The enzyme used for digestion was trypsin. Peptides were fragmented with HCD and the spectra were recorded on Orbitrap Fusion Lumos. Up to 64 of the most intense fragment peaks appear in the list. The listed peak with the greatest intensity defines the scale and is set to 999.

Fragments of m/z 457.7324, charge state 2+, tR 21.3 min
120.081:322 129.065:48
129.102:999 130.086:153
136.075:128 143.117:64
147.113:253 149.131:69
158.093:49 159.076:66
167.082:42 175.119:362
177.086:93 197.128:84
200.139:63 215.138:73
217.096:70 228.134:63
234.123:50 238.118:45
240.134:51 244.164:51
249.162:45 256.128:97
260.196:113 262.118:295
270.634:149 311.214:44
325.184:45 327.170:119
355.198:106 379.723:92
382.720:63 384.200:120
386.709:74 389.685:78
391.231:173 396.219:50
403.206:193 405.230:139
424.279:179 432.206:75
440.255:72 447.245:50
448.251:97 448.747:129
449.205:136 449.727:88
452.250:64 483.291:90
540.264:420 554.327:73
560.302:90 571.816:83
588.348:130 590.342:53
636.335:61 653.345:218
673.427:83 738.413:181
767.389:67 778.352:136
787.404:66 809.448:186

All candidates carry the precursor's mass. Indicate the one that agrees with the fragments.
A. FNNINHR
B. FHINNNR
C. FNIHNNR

C, which is FNIHNNR. b and y ions with a match: 5 for A, 4 for B and 8 for C.

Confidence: 99%
Identified fragments:
120.081 imm. F
158.093 y1-NH3
175.119 y1
234.123 a2
262.118 b2
270.634 y4²⁺
384.200 y6²⁺
403.206 y3
540.264 y4
653.345 y5
767.389 y6